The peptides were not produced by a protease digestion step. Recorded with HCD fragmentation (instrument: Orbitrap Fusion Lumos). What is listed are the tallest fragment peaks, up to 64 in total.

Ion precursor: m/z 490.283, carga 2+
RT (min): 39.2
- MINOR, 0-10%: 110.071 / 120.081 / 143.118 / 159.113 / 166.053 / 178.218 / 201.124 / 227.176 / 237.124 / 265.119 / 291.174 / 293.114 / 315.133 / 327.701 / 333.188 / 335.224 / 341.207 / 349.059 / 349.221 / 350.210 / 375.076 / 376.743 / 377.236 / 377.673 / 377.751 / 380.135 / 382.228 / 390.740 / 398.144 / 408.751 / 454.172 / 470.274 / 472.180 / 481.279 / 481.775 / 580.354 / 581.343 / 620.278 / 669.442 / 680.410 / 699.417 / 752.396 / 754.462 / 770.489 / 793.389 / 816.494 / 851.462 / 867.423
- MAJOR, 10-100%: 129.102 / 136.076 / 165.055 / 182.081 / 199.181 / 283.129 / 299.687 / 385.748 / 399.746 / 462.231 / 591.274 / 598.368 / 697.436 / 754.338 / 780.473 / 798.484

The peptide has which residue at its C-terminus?
Tyrosine, Y.

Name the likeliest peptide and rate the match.
KVRVDVTY, high

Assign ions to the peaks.
- 136.08: immonium Y
- 182.08: y1
- 201.12: int(VT)
- 265.12: y2-H2O
- 283.13: y2
- 291.17: b5-NH3²⁺
- 299.69: b5²⁺
- 349.22: b6²⁺
- 390.74: b7-H2O²⁺
- 399.75: b7²⁺
- 470.27: int(VRVD)
- 481.28: prec-H2O²⁺
- 481.78: prec-NH3²⁺
- 580.35: b5-H2O
- 581.34: b5-NH3
- 598.37: b5
- 669.44: a6
- 680.41: b6-NH3
- 697.44: b6
- 752.40: y6
- 770.49: a7
- 780.47: b7-H2O
- 798.48: b7
- 851.46: y7

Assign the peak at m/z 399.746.
The identity of the m/z 399.746 peak is b7²⁺: the first 7 residues (KVRVDVT), charge 2+.